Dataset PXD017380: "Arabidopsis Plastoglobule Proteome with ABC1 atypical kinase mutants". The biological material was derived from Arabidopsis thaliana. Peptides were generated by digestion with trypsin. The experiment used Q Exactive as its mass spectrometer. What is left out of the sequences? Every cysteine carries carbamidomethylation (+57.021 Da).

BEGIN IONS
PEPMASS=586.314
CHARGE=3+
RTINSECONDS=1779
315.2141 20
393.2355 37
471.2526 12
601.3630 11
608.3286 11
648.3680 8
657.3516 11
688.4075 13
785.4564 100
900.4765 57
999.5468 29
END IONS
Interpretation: AVSWVNTVDPSTGKPAK
Chance of being right: 0.90
Modified residues: none; Theoretical neutral mass: 1755.9155 Da; Explained intensity: 87%; Bonds covered: 6 of 16; Precursor neutral mass: 1755.920 Da; Order taken from the database: A1-W4, V5-T7, T12-K17
Matched peaks:
mz,ion
393.2355,y8++
471.2526,int(PSTGK)
601.3630,y6+
657.3516,y13++
688.4075,y7+
785.4564,y8+
900.4765,y9+
999.5468,y10+